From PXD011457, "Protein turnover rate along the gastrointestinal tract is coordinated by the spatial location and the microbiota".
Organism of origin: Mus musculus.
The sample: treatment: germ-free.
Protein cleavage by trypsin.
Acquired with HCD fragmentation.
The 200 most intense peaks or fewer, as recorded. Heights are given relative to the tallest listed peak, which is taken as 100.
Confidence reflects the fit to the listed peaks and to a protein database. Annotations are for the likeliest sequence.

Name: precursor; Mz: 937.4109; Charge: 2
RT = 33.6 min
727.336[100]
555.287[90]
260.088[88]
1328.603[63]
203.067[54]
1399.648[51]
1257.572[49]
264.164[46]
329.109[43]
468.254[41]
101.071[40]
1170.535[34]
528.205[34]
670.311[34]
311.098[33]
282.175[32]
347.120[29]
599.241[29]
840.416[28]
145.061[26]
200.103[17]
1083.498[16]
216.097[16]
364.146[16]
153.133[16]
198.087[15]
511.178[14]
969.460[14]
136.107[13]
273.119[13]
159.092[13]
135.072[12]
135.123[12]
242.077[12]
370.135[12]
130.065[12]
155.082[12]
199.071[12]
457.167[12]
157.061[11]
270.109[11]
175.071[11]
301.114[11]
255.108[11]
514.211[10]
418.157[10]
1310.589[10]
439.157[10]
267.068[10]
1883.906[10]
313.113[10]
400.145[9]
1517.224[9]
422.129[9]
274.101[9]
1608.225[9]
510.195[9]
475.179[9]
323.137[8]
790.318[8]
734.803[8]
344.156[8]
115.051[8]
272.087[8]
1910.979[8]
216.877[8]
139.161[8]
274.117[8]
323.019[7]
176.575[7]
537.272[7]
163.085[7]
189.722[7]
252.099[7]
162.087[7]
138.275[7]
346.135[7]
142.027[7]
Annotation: 153.133 is y1; 282.175 is y2; 468.254 is y3; 555.287 is y4; 670.311 is y5; 727.336 is y6; 840.416 is y7; 969.460 is y8; 1083.498 is y9; 1170.535 is y10; 1257.572 is y11; 1328.603 is y12; 1399.648 is y13; 203.067 is b2; 260.088 is b3; 347.120 is b4; 475.179 is b5; 135.123 is y1-H2O; 136.107 is y1-NH3; 264.164 is y2-H2O; 537.272 is y4-H2O; 1310.589 is y12-H2O; 242.077 is b3-H2O; 329.109 is b4-H2O; 457.167 is b5-H2O; 528.205 is b6-H2O; 599.241 is b7-H2O; 175.071 is a2; 145.061 is GS internal; 198.087 is SQ-H2O internal; 200.103 is QA internal; 216.097 is SQ internal; 255.108 is GSQ-H2O internal; 273.119 is GSQ internal; 274.117 is SW internal; 344.156 is GSQA internal; 418.157 is SSNE internal; 101.071 is Q immonium; 159.092 is W immonium
Match: SDGSQAASSNELGDSWEK(+6.02) - confident, 99%
Mods: a heavy SILAC label on K18 | Elemental formula: C69[13C]6H114N22O34 | Monoisotopic mass: 1872.8069 Da | Mass error: +0.2 ppm | Share of listed intensity explained: 75% | Cleavages seen: 16 of 17 | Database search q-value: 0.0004 | From protein: Mucin-2 (Fcgbpl1, E9PVG8) | Location: 986-1003 | Protein's organism: Mus musculus | Precursor neutral mass: 1872.807 Da | Order not shown by the fragments: S1-D2